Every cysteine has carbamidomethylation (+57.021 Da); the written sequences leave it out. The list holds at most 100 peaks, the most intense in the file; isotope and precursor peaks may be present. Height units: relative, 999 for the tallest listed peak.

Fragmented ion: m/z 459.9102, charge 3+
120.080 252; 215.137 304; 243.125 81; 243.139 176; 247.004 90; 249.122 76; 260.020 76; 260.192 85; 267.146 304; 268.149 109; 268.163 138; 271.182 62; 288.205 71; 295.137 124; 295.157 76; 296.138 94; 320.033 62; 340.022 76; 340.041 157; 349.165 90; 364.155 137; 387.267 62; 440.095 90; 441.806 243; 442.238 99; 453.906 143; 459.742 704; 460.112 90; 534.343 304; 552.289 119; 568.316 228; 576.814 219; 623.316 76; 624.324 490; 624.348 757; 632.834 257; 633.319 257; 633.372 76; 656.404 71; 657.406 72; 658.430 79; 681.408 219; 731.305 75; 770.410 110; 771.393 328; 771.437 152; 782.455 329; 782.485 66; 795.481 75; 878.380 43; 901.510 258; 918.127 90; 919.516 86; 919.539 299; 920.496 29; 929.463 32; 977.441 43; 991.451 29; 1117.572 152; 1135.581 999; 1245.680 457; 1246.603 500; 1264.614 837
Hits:
- IESEHTFFVIR, near certain, 99%
PTMs: none
Molecular formula: C64H96N16O18
Precursor error: -0.1 ppm
Explained intensity: 38%
Stretches of unproven order: S3-E4, I10-R11
Peak labels:
* 120.080 = immonium F
* 215.137 = a2
* 249.122 = internal TF
* 288.205 = y2
* 349.165 = b6++
* 387.267 = y3
* 453.906 = p-H2O+++
* 534.343 = y4
* 681.408 = y5
* 782.455 = y6
* 901.510 = y7-H2O
* 919.516 = y7
* 991.451 = b8
* 1117.572 = y9-H2O
* 1135.581 = y9
* 1246.603 = y10-H2O
* 1264.614 = y10

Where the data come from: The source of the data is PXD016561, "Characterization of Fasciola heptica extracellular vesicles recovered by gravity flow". Sample origin: Fasciola hepatica. Sample details: material: extracellular vesicles from excretory-secretory products; time: adult stage, 5 h culture; extract: gravity flow dialysis isolation. Protease used: trypsin.